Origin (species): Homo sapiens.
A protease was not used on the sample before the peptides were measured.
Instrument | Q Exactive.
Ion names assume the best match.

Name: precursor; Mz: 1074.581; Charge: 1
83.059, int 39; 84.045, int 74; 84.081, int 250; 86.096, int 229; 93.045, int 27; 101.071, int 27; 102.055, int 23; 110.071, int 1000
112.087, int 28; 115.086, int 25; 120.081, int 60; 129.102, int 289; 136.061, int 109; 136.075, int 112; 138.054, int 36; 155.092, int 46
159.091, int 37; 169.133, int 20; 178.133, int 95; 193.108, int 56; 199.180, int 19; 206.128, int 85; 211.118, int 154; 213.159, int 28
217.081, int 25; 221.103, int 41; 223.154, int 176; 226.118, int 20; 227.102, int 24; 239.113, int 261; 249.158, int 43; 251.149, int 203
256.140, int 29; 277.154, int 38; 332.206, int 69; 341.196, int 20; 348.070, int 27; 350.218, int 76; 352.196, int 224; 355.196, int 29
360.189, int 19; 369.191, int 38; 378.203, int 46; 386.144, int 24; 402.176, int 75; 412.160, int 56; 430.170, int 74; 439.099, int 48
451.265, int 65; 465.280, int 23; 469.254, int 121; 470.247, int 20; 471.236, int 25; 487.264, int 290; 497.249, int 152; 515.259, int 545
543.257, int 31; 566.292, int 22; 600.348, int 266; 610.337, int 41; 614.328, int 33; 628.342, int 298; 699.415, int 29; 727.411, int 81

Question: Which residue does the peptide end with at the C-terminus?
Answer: That is leucine or isoleucine (L/I).

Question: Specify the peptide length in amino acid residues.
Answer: A total of 9 residues.

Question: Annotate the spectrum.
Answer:
b2 +LY	277.154
b3 +T	378.203
b4 +H	515.259
b5 +I	628.342
b6 +V	727.411
b4-H2O	497.249
b5-H2O	610.337
a2	249.158
a4	487.264
a5	600.348
a6	699.415
int(HIV)	350.218
int(THI)	352.196
int(YTH)	402.176
int(THIV)	451.265
imm(L/I)	86.096
imm(H)	110.071
imm(Y)	136.075

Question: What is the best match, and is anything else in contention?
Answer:
  LYTHIVTDI, 99%

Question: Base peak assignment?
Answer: The ion observed at m/z 110.071 is imm(H). It represents the immonium ion of histidine.

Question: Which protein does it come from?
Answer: Protein SDA1 homolog (SDAD1, Q9NVU7), residues 137 to 145.

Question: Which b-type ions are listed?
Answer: b2, b3, b4, b5 and b6.